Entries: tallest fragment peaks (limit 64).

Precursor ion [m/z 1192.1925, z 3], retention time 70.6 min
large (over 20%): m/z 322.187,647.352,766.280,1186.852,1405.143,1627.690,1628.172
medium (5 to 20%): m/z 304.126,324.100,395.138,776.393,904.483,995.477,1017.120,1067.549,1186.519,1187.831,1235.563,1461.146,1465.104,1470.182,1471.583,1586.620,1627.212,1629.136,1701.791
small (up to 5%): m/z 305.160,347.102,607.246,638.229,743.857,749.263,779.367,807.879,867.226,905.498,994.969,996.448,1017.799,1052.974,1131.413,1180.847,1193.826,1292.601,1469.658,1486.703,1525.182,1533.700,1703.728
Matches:
* YC[Carbamidomethyl]ADQQPENHEVDTSVSGAGC[Carbamidomethyl]TTYKEPLDFR (0.99)
Theoretical neutral mass: 3573.5413 Da
Error: +4.0 ppm
Measured neutral mass: 3573.556 Da
Residues the ladder does not order: Y1-C2, D4-Q5, P7-V12, T14-V16, G20-T23, P27-D29, F30-R31
Peak annotations: 322.187 -> y2, 647.352 -> y5, 776.393 -> y6, 904.483 -> y7, 1067.549 -> y8, 1486.703 -> y12, 743.857 -> y12 2+, 779.367 -> y13 2+, 807.879 -> y14 2+, 1701.791 -> y15, 994.969 -> y18 2+, 1405.143 -> y25 2+, 324.100 -> b2, 395.138 -> b3, 638.229 -> b5, 766.280 -> b6, 1471.583 -> b12, 1586.620 -> b13, 1627.212 -> b29 2+, 305.160 -> y2-NH3, 1469.658 -> y12-NH3, 749.263 -> b6-NH3, 1186.519 -> precursor-NH3 3+, 347.102 -> internal-C[Carbamidomethyl]AD, 607.246 -> internal-PENHE, 995.477 -> y18 2+ M+1, 1186.852 -> precursor-NH3 3+ M+1

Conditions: The biological material was derived from Homo sapiens. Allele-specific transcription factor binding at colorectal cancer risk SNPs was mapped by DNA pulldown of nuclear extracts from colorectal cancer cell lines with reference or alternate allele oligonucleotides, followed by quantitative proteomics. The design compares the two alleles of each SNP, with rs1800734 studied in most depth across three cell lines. Sample conditions: strain: LoVo. The digestion used trypsin. Peptide fragmentation: HCD.